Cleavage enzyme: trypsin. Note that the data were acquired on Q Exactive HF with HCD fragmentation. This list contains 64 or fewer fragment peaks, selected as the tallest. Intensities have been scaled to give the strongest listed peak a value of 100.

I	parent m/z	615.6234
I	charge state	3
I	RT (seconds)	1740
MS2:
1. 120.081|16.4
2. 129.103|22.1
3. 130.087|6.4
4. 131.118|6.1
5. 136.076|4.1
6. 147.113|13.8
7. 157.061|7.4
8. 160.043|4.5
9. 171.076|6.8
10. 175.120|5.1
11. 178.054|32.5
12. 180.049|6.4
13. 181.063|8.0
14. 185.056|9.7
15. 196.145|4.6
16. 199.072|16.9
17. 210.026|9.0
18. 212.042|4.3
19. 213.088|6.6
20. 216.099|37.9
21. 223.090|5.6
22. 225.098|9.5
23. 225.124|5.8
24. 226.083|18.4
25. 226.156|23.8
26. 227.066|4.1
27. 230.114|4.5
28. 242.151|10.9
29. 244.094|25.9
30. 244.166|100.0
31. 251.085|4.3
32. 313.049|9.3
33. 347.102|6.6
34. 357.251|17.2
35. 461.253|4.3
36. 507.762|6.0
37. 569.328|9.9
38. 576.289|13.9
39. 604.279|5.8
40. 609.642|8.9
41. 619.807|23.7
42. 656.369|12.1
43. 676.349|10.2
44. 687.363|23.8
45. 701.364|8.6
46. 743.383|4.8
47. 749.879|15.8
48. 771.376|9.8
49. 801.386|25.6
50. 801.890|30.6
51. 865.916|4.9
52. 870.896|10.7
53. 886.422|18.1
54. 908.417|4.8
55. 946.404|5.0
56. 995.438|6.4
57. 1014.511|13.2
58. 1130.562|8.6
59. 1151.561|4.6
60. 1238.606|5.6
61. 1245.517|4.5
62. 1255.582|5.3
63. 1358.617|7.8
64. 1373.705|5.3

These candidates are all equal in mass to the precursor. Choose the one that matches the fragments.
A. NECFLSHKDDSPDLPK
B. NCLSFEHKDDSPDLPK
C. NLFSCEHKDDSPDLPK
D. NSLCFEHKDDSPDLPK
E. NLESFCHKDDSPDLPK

Pick A, NECFLSHKDDSPDLPK. Match counts for b and y ions: 18 for A, 12 for B, 12 for C, 12 for D and 12 for E.

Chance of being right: 0.99
Explained peaks: {"120.081": "imm F", "129.103": "y1-H2O", "130.087": "y1-NH3", "147.113": "y1", "213.088": "internal PD", "216.099": "a2", "223.090": "internal CF-CO", "225.098": "internal SH", "226.083": "b2-H2O", "226.156": "y2-H2O", "227.066": "b2-NH3", "244.094": "b2", "244.166": "y2", "251.085": "internal CF", "347.102": "b3", "357.251": "y3", "507.762": "y9²⁺", "569.328": "y5", "576.289": "y10²⁺", "619.807": "y11²⁺", "656.369": "y6", "676.349": "y12²⁺", "749.879": "y13²⁺", "801.386": "y14²⁺", "801.890": "y14²⁺+i", "865.916": "y15²⁺", "886.422": "y8", "1014.511": "y9", "1151.561": "y10", "1238.606": "y11"}